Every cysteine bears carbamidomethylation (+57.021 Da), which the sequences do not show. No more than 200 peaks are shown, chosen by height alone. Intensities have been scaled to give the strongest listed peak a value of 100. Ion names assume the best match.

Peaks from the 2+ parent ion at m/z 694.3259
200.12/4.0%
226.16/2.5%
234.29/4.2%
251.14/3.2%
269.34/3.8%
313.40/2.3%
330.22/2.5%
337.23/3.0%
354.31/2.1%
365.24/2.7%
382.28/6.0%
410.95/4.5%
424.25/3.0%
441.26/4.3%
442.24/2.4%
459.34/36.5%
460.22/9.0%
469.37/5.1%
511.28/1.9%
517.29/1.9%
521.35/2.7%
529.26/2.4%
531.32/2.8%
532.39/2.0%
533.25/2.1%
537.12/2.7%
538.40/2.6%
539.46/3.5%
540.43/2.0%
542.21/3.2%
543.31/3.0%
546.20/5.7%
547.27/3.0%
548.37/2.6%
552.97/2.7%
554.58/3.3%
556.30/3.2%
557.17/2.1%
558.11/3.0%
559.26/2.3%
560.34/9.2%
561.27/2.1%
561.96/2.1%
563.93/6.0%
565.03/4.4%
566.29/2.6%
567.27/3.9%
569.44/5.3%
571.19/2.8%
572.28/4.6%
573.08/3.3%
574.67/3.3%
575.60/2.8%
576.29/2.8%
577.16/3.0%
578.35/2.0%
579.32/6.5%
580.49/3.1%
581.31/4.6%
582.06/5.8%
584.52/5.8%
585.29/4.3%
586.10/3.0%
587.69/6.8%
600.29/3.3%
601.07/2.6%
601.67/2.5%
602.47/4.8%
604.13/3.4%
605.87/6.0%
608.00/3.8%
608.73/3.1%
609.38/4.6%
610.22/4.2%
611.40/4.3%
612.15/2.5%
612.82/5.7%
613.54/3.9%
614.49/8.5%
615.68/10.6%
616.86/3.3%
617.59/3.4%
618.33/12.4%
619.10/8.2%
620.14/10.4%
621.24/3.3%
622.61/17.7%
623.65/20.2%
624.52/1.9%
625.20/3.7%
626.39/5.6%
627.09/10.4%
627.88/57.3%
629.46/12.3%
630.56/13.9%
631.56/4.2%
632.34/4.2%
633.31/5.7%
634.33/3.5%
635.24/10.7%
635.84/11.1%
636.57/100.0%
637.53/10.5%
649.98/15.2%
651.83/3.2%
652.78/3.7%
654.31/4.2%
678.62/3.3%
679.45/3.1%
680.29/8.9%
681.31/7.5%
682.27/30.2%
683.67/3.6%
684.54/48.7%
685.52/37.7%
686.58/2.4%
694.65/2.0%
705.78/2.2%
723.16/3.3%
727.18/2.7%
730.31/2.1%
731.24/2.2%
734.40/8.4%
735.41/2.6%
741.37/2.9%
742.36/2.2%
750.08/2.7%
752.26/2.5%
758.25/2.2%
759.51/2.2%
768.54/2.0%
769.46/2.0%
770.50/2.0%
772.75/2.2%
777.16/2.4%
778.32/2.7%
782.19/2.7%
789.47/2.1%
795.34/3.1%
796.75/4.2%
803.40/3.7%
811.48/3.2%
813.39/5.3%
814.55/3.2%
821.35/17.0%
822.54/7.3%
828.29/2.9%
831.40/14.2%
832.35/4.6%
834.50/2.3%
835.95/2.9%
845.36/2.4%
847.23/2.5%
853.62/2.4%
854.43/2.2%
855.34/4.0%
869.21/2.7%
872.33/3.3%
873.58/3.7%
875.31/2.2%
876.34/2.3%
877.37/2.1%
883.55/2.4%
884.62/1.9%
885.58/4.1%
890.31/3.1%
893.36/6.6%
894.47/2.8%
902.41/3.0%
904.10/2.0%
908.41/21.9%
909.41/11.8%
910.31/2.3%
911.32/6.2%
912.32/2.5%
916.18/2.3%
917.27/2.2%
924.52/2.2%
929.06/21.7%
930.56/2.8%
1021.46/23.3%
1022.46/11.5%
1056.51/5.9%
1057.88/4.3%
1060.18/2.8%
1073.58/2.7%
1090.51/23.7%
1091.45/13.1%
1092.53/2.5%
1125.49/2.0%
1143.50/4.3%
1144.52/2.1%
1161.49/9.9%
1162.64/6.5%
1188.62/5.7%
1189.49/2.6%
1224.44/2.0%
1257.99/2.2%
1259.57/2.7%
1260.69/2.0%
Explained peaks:
459.34  y4
560.34  y5 +T
734.40  y7 +SS
821.35  y8 +S
908.41  y9 +S
1021.46  y10 +L
630.56  y12++ +AS[Phospho]
200.12  b2 +KA
567.27  b5 +S[Phospho]LS
654.31  b6 +S
741.37  b7 +S
828.29  b8 +S
1090.51  y11-H3PO4
1161.49  y12-H3PO4
382.28  b4-H3PO4
556.30  b6-H3PO4
730.31  b8-H3PO4
831.40  b9-H3PO4
911.32  b9-H2O
1056.51  b11-H3PO4
1143.50  b12-H3PO4
1224.44  b12-NH3
460.22  y4 M+1
561.27  y5 M+1
735.41  y7 M+1
822.54  y8 M+1
832.35  b9-H3PO4 M+1
909.41  y9 M+1
1022.46  y10 M+1
1091.45  y11-H3PO4 M+1
1144.52  b12-H3PO4 M+1
1162.64  y12-H3PO4 M+1
Proposed peptide: KAS[Phospho]LSSSSTPQSK
Conf.: 0.98
Modifications: phosphorylation on S3
Calculated monoisotopic mass: 1386.6392 Da
Precursor mass error: -1.4 ppm
Cleavages seen: 9 of 12

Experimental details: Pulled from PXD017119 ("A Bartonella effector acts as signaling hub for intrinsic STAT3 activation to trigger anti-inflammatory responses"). Sample: Mus musculus. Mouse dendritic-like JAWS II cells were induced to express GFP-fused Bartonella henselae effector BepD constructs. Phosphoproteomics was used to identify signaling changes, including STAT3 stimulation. Recorded for this sample: strain: JAWS II; extract: TiO2 phosphopeptide enrichment. Instrument used: LTQ Orbitrap Elite. The fragment scans are low resolution (about ±0.5 m/z).